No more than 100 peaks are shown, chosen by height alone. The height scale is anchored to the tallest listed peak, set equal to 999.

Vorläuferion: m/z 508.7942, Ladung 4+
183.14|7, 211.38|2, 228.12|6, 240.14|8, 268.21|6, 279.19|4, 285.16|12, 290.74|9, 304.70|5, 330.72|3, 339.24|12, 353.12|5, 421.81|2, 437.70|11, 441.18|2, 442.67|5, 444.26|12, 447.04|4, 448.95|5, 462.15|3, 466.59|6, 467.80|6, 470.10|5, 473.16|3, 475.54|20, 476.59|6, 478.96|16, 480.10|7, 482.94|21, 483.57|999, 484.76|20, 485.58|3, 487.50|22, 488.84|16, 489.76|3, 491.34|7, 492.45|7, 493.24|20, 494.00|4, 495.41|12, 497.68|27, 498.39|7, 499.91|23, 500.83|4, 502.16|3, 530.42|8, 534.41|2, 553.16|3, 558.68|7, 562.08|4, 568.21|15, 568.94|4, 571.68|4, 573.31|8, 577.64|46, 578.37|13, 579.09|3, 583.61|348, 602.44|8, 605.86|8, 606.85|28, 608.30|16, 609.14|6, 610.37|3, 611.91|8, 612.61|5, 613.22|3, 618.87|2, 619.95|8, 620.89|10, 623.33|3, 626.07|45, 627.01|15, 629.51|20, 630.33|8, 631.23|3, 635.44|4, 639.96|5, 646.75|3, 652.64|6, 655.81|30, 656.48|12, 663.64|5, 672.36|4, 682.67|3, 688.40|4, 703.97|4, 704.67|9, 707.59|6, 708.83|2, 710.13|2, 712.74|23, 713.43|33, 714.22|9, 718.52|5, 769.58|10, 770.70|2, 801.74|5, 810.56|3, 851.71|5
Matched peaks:
655.81  y11(2+)
712.74  y12(2+)
583.61  y15(3+)
626.07  y16(3+)
487.50  b12(3+)
Suggested sequence: (+57.02)-VKPLLNSIRHEDELLAK
Confidence: fair
Other possibilities: VK(+57.02)PLLNSIRHEDELLAK (speculative)
Precursor neutral mass: 2031.148 Da

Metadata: The proteins had been digested by trypsin. The peptide ions were fragmented by CID. Expect fragment mass errors of up to 0.5 m/z.